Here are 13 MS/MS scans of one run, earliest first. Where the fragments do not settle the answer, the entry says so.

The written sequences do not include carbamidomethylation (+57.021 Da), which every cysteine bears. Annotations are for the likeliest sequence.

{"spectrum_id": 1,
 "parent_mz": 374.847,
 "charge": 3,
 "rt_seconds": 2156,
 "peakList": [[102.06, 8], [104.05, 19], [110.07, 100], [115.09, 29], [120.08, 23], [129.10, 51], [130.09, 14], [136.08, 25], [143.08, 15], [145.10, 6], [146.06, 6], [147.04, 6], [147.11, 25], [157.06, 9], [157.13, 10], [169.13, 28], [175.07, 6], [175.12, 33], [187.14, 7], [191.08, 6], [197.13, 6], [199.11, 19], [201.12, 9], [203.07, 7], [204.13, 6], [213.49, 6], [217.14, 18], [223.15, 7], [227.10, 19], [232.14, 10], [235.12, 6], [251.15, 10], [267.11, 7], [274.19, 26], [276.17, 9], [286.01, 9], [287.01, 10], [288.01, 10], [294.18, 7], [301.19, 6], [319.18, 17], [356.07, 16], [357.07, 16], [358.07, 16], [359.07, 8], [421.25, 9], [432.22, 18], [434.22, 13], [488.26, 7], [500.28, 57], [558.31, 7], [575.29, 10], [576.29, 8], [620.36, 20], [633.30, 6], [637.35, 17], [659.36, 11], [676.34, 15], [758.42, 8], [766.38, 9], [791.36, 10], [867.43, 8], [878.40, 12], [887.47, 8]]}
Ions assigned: 147.11 [y1] | 294.18 [y2] | 488.26 [y4] | 575.29 [y5] | 676.34 [y6] | 791.36 [y7] | 878.40 [y8] | 129.10 [y1-H2O] | 130.09 [y1-NH3] | 217.14 [a2] | 104.05 [immonium M] | 110.07 [immonium H] | 120.08 [immonium F]
Sequence: IMSDTSGHFK [very high]
Formula: C48H75N13O16S; Theoretical neutral mass: 1121.5175 Da; Neutral mass: 1121.519 Da

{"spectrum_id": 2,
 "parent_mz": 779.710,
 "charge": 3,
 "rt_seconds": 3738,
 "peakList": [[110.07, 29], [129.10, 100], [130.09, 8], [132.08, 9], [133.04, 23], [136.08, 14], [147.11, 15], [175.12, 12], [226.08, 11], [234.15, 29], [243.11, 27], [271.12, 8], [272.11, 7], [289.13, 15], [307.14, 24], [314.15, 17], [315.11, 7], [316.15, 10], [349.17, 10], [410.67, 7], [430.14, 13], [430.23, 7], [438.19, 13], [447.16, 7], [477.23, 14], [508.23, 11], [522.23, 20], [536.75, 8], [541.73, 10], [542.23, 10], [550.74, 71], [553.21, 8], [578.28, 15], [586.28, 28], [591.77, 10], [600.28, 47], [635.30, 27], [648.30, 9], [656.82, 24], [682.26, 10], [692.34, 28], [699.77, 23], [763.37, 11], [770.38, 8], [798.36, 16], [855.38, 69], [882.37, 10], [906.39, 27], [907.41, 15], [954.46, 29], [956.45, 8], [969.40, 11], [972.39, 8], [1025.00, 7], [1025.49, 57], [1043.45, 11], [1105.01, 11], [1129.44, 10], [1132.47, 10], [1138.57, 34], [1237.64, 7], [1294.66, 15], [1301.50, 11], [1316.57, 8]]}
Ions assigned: none
Sequence: unassigned
Neutral mass: 2336.108 Da

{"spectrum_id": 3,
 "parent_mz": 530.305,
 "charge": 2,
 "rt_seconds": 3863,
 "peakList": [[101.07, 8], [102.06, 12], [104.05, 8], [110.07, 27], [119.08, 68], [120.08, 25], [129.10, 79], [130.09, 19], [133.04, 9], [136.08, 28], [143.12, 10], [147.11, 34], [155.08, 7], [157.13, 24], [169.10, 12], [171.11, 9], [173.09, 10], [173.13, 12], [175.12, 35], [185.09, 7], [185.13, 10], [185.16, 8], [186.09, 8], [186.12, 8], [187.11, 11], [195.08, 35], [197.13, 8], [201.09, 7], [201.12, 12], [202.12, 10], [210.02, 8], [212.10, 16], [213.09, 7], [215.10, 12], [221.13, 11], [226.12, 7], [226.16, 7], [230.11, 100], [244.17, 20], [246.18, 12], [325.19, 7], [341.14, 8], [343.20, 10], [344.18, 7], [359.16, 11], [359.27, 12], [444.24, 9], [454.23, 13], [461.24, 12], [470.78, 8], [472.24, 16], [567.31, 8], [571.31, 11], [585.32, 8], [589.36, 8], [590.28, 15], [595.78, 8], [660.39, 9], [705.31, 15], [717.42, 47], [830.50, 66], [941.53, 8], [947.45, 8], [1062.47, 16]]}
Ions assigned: 147.11 [y1] | 246.18 [y2] | 359.27 [y3] | 589.36 [y5] | 660.39 [y6] | 717.42 [y7] | 830.50 [y8] | 230.11 [b2] | 343.20 [b3] | 129.10 [y1-H2O] | 130.09 [y1-NH3] | 941.53 [y9-NH3] | 470.78 [y9-H2O++] | 212.10 [b2-H2O] | 213.09 [b2-NH3] | 325.19 [b3-H2O] | 454.23 [b5-NH3] | 202.12 [a2] | 344.18 [TEL internal] | 359.16 [GATE internal] | 101.07 [immonium Q] | 102.06 [immonium E]
Sequence: TQLGATELVK [very high]
Formula: C46H82N12O16; Theoretical neutral mass: 1058.5972 Da; Neutral mass: 1058.595 Da

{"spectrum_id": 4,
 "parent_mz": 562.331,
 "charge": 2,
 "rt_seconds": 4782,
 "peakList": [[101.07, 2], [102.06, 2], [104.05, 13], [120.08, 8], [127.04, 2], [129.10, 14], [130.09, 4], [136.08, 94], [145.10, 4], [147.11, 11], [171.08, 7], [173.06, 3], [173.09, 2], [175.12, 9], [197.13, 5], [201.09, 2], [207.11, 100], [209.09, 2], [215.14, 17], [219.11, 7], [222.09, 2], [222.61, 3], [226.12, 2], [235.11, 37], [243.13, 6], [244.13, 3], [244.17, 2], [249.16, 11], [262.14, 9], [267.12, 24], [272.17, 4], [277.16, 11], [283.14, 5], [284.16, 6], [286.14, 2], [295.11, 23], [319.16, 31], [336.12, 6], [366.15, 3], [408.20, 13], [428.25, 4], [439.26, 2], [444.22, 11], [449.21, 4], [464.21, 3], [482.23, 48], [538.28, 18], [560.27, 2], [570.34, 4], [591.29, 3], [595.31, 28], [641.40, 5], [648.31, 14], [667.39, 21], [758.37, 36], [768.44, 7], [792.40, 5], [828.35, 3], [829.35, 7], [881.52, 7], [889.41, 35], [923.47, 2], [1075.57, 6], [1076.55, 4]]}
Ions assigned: 175.12 [y1] | 272.17 [y2] | 570.34 [y5] | 667.39 [y6] | 768.44 [y7] | 881.52 [y8] | 243.13 [b2] | 277.16 [y5-NH3++] | 439.26 [b4-H2O] | 102.06 [a1] | 215.14 [a2]
Sequence: EILTPNAIPR [moderate]
Neutral mass: 1122.647 Da

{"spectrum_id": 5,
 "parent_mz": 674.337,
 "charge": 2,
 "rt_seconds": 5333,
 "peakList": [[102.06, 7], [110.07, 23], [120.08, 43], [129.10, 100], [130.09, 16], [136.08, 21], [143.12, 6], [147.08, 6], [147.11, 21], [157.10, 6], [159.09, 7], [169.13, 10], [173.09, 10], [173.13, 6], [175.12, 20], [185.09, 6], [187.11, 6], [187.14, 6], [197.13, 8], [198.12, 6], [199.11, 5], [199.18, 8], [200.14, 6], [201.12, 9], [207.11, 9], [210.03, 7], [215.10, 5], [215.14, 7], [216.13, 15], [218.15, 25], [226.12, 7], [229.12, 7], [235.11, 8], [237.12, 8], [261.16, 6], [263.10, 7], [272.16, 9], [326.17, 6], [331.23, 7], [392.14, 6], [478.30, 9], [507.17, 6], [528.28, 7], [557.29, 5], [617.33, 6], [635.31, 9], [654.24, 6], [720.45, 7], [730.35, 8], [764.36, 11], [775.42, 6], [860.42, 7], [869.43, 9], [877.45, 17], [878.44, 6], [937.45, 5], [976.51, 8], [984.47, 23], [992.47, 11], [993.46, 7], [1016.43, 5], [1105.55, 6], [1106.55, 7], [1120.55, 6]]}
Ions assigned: 147.11 [y1] | 218.15 [y2] | 331.23 [y3] | 478.30 [y4] | 869.43 [y7] | 984.47 [y8] | 235.11 [b2] | 1016.43 [b8] | 129.10 [y1-H2O] | 130.09 [y1-NH3] | 200.14 [y2-H2O] | 201.12 [y2-NH3] | 207.11 [a2] | 392.14 [DFE internal] | 507.17 [DFED internal] | 102.06 [immonium E] | 120.08 [immonium F]
Sequence: FSKDFEDFIAK isolated at M+1 [very high]
Formula: C64H91N13O19; Theoretical neutral mass: 1345.6554 Da; Neutral mass: 1346.659 Da (M+1 peak)

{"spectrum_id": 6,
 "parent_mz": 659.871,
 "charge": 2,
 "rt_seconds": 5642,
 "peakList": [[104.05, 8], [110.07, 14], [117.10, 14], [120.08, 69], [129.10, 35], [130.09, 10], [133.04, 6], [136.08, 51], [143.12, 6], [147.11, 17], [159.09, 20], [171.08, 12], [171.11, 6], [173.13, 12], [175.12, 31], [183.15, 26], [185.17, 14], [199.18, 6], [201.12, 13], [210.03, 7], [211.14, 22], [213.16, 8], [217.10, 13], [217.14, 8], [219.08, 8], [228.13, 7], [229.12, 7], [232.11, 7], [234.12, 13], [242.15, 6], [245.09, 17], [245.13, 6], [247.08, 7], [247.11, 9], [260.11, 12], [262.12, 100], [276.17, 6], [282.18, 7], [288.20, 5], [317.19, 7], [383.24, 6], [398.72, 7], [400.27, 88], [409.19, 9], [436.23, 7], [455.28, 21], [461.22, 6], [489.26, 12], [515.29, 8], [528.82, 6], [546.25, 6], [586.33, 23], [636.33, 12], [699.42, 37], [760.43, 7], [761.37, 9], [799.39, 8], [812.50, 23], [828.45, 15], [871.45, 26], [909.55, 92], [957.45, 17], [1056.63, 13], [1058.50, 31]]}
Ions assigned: 175.12 [y1] | 400.27 [y3] | 515.29 [y4] | 586.33 [y5] | 699.42 [y6] | 812.50 [y7] | 909.55 [y8] | 455.28 [y8++] | 528.82 [y9++] | 262.12 [b2] | 409.19 [b3] | 383.24 [y3-NH3] | 245.09 [b2-NH3] | 234.12 [a2] | 183.15 [PI-CO internal] | 211.14 [PI internal] | 217.14 [FP-CO internal] | 245.13 [FP internal] | 120.08 [immonium F]
Sequence: FNFPIIADPKR isolated at M+1 [very high]
Formula: C63H96N16O15; Theoretical neutral mass: 1316.7241 Da; Neutral mass: 1317.727 Da (M+1 peak)

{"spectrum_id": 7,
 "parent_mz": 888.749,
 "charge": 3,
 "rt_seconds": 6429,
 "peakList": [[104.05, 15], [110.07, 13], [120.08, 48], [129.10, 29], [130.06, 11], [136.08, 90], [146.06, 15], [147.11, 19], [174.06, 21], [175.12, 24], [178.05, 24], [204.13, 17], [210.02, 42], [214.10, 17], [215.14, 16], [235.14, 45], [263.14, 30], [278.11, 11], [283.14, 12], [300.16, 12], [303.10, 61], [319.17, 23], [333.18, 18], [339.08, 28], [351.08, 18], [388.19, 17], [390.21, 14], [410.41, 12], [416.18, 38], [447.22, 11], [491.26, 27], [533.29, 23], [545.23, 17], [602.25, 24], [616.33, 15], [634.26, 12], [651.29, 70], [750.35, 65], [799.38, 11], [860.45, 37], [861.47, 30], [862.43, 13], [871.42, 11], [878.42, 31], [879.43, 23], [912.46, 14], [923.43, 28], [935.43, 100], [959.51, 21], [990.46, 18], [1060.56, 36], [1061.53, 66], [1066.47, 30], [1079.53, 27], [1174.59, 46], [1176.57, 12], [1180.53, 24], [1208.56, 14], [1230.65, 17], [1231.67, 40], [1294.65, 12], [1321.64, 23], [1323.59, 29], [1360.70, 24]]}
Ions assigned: 175.12 [y1] | 319.17 [y3] | 390.21 [y4] | 651.29 [y6] | 750.35 [y7] | 878.42 [y8] | 935.43 [y9] | 1066.47 [y10] | 1180.53 [y11] | 263.14 [b2] | 491.26 [b4] | 990.46 [b8] | 1174.59 [b10] | 1321.64 [b11] | 634.26 [y6-NH3] | 235.14 [a2] | 278.11 [YN internal] | 104.05 [immonium M] | 110.07 [immonium H] | 120.08 [immonium F] | 136.08 [immonium Y]
Sequence: YVVEYAHQALFYNMGQVCTAGSR [very high]
Formula: C118H174N32O35S2; Theoretical neutral mass: 2663.2261 Da; Neutral mass: 2663.225 Da

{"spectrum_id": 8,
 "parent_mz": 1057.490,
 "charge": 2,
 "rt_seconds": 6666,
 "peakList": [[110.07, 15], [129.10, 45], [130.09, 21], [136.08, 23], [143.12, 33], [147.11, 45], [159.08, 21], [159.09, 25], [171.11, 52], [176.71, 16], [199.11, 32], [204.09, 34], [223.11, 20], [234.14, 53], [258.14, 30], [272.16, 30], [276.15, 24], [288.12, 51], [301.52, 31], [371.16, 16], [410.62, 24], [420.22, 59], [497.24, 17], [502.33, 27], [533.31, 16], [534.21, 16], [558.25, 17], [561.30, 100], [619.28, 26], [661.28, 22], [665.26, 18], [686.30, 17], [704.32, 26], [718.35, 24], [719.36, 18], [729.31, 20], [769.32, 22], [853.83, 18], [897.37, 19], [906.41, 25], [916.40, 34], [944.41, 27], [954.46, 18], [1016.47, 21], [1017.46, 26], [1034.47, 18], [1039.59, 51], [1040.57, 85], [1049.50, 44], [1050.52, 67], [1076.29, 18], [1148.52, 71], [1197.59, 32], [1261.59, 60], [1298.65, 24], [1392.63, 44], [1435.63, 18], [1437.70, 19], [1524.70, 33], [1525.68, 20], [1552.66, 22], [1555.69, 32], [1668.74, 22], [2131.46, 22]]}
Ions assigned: 147.11 [y1] | 420.22 [y3] | 533.31 [y4] | 906.41 [y7] | 1034.47 [y8] | 1148.52 [y9] | 1261.59 [y10] | 1392.63 [y11] | 1555.69 [y12] | 171.11 [b2] | 272.16 [b3] | 129.10 [y1-H2O] | 130.09 [y1-NH3] | 1016.47 [y8-H2O] | 1017.46 [y8-NH3] | 704.32 [b7-H2O] | 143.12 [a2] | 258.14 [VTG internal] | 288.12 [TGE internal] | 136.08 [immonium Y] | 159.09 [immonium W]
Sequence: AVTGETYMINQDEELW(ox)AK [very low]
Neutral mass: 2112.965 Da

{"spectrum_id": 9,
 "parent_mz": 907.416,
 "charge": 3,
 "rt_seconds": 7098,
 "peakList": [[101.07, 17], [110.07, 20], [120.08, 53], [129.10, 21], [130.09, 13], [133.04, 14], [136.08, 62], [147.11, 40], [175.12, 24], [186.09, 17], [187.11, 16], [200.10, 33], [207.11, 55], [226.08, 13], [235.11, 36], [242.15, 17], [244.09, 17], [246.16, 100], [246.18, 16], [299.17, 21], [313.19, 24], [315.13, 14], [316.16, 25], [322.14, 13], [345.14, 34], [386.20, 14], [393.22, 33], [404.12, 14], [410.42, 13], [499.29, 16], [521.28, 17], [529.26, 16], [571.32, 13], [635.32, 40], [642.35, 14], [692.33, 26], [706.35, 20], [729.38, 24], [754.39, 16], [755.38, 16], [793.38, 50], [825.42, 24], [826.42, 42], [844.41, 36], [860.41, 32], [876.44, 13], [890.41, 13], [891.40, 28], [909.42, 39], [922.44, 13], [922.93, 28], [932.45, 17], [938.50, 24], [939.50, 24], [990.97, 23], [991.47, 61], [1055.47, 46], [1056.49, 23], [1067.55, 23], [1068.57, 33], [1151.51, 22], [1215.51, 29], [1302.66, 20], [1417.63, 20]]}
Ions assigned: 147.11 [y1] | 246.18 [y2] | 393.22 [y3] | 521.28 [y4] | 635.32 [y5] | 706.35 [y6] | 793.38 [y7] | 1055.47 [y9] | 1215.51 [y10] | 235.11 [b2] | 322.14 [b3] | 692.33 [b6] | 129.10 [y1-H2O] | 130.09 [y1-NH3] | 571.32 [y5-CH4SO] | 642.35 [y6-CH4SO] | 729.38 [y7-CH4SO] | 890.41 [y8-H2O] | 891.40 [y8-NH3] | 1151.51 [y10-CH4SO] | 860.41 [b8-H2O] | 207.11 [a2] | 299.17 [VAQ internal] | 313.19 [AQL internal] | 315.13 [ANE internal] | 345.14 [SEQ internal] | 386.20 [SVAQ internal] | 404.12 [NEC internal] | 101.07 [immonium Q] | 120.08 [immonium F] | 133.04 [immonium C(cam)] | 136.08 [immonium Y]
Sequence: AYSEQLSVAQLANECFDSANQM(ox)VK isolated at M+1 [high]
Formula: C114H179N31O42S2; Theoretical neutral mass: 2718.2265 Da; Neutral mass: 2719.226 Da (M+1 peak)

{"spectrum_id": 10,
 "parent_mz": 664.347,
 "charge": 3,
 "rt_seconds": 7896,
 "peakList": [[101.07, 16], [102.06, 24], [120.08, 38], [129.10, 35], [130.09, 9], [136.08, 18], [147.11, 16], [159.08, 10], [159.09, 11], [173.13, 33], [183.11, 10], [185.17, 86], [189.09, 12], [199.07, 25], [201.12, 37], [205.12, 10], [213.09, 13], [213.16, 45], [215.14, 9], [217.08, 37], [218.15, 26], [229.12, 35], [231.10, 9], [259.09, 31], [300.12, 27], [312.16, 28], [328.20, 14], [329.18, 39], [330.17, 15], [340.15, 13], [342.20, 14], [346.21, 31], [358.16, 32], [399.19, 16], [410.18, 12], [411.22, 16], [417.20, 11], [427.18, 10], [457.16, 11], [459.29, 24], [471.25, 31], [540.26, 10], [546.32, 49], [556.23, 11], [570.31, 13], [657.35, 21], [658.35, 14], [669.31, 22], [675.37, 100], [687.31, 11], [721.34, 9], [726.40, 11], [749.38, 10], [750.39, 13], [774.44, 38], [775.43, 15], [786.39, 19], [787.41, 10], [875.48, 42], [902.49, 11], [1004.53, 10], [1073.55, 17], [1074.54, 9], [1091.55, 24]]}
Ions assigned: 147.11 [y1] | 218.15 [y2] | 346.21 [y3] | 459.29 [y4] | 546.32 [y5] | 675.37 [y6] | 774.44 [y7] | 875.48 [y8] | 1004.53 [y9] | 1091.55 [y10] | 213.16 [b2] | 342.20 [b3] | 471.25 [b4] | 570.31 [b5] | 657.35 [b6] | 786.39 [b7] | 129.10 [y1-H2O] | 130.09 [y1-NH3] | 201.12 [y2-NH3] | 328.20 [y3-H2O] | 329.18 [y3-NH3] | 1073.55 [y10-H2O] | 1074.54 [y10-NH3] | 185.17 [a2] | 189.09 [SE-CO internal] | 199.07 [SE-H2O internal] | 213.09 [ET-H2O internal] | 217.08 [SE internal] | 229.12 [VE internal] | 231.10 [ET internal] | 259.09 [EE internal] | 312.16 [SEI-H2O internal] | 330.17 [SEI internal] | 340.15 [VEE-H2O internal] | 358.16 [VEE internal] | 417.20 [SEIS internal] | 101.07 [immonium Q] | 102.06 [immonium E]
Sequence: LVEEVSEISETVESLQAK isolated at M+1 [very high]
Formula: C85H144N20O34; Theoretical neutral mass: 1989.0154 Da; Neutral mass: 1990.019 Da (M+1 peak)

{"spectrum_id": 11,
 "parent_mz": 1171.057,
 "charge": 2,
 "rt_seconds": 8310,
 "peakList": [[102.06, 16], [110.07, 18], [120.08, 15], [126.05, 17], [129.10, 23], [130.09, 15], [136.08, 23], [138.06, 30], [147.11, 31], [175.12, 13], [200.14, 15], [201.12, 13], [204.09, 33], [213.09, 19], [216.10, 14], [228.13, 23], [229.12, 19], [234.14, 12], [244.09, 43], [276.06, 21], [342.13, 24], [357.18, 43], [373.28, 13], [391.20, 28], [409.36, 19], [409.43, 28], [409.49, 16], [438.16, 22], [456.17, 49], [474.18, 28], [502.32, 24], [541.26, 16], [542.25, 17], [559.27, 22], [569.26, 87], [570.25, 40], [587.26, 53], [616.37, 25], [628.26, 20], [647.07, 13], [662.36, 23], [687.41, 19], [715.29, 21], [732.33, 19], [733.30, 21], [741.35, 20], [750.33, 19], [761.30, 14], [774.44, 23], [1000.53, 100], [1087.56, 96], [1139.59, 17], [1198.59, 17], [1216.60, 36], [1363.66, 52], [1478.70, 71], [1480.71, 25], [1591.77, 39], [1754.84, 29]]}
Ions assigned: 147.11 [y1] | 373.28 [y3] | 502.32 [y4] | 616.37 [y5] | 687.41 [y6] | 1000.53 [y9] | 1087.56 [y10] | 1216.60 [y11] | 1363.66 [y12] | 1478.70 [y13] | 1591.77 [y14] | 1754.84 [y15] | 474.18 [b4] | 587.26 [b5] | 750.33 [b6] | 129.10 [y1-H2O] | 130.09 [y1-NH3] | 1198.59 [y11-H2O] | 213.09 [b2-H2O] | 342.13 [b3-H2O] | 456.17 [b4-H2O] | 569.26 [b5-H2O] | 570.25 [b5-NH3] | 732.33 [b6-H2O] | 733.30 [b6-NH3] | 559.27 [a5] | 200.14 [NL-CO internal] | 201.12 [LD-CO internal] | 216.10 [EN-CO internal] | 228.13 [NL internal] | 229.12 [LD internal] | 244.09 [EN internal] | 357.18 [ENL internal] | 391.20 [NLY internal] | 628.26 [PDTANE internal] | 102.06 [immonium E] | 120.08 [immonium F] | 136.08 [immonium Y]
Sequence: E(me)SENLYLDFESPDTANELLK [moderate] or ESE(me)NLYLDFESPDTANELLK [very low]
Neutral mass: 2340.099 Da

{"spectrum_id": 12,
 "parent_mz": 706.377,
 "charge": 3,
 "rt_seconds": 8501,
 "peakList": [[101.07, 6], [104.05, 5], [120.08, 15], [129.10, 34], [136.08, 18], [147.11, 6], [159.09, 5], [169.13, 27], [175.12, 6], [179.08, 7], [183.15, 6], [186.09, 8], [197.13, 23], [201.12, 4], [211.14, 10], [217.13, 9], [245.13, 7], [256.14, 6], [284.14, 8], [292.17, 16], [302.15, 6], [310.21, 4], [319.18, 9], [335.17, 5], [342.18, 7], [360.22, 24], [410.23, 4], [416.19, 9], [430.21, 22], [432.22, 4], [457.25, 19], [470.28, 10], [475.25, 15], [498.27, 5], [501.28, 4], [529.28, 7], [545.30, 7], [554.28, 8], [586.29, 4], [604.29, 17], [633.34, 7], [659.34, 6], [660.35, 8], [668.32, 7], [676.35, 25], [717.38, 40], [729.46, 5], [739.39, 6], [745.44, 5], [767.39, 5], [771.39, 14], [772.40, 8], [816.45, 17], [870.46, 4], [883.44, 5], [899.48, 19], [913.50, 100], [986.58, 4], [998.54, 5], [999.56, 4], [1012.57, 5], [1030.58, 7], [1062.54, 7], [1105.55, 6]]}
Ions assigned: 147.11 [y1] | 360.22 [y4] | 475.25 [y5] | 604.29 [y6] | 717.38 [y7] | 816.45 [y8] | 913.50 [y9] | 457.25 [y9++] | 1012.57 [y10] | 335.17 [b2] | 432.22 [b3] | 545.30 [b4] | 676.35 [b5] | 1105.55 [b9] | 129.10 [y1-H2O] | 498.27 [y10-NH3++] | 179.08 [a1] | 169.13 [VP-CO internal] | 183.15 [PL-CO internal] | 186.09 [GQ internal] | 197.13 [VP internal] | 211.14 [PL internal] | 217.13 [PF-CO internal] | 245.13 [PF internal] | 302.15 [PFG internal] | 310.21 [PVI internal] | 342.18 [PLM internal] | 430.21 [PFGQ internal] | 470.28 [KPLM internal] | 529.28 [PFGQV internal] | 554.28 [PVIED internal] | 101.07 [immonium Q] | 104.05 [immonium M] | 120.08 [immonium F] | 136.08 [immonium Y]
Sequence: (carb)-YKPLMPFGQVPVIEDGGVK [moderate]
Neutral mass: 2116.109 Da

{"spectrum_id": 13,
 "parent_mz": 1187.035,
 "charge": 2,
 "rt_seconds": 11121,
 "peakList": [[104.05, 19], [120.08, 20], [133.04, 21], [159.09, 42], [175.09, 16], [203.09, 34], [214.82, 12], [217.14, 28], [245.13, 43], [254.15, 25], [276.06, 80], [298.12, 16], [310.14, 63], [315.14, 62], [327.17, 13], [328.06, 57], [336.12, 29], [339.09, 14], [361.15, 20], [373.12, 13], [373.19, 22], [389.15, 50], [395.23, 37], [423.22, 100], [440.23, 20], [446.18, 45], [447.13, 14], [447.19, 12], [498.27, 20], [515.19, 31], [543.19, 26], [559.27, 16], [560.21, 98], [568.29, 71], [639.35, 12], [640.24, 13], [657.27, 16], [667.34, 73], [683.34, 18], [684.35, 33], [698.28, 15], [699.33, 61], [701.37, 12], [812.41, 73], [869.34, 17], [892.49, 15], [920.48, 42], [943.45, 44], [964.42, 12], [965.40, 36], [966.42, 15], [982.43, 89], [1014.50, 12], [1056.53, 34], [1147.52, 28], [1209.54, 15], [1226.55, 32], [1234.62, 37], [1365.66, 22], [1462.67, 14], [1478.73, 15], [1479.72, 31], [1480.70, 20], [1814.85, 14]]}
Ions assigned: 336.12 [y3] | 1147.52 [y10] | 276.06 [b2] | 389.15 [b3] | 446.18 [b4] | 560.21 [b5] | 657.27 [b6] | 869.34 [b8] | 982.43 [b9] | 1226.55 [b11] | 1479.72 [b14] | 543.19 [b5-NH3] | 640.24 [b6-NH3] | 964.42 [b9-H2O] | 965.40 [b9-NH3] | 1209.54 [b11-NH3] | 1462.67 [b14-NH3] | 133.04 [a1] | 361.15 [a3] | 254.15 [PGV internal] | 310.14 [PPD internal] | 373.19 [QMI internal] | 423.22 [PPDI internal] | 440.23 [PGVW internal] | 498.27 [PFPGV internal] | 559.27 [WQMI internal] | 568.29 [PGVWQ internal] | 667.34 [PPDIPF internal] | 684.35 [PFPGVW internal] | 699.33 [PGVWQM internal] | 104.05 [immonium M] | 120.08 [immonium F] | 159.09 [immonium W]
Sequence: CDIGNPPDIPFPGVWQMIMAD [very high]
Formula: C106H157N25O31S3; Theoretical neutral mass: 2372.0639 Da; Neutral mass: 2372.055 Da

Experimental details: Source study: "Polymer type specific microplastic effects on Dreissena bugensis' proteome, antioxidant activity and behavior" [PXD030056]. Taxon: Dreissena rostriformis bugensis. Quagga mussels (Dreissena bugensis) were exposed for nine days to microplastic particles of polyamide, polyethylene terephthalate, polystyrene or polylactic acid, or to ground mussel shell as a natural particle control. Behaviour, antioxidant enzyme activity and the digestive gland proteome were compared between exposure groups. Experimental condition: material: digestive gland. The proteins had been digested by trypsin. Acquired on Q Exactive HF-X.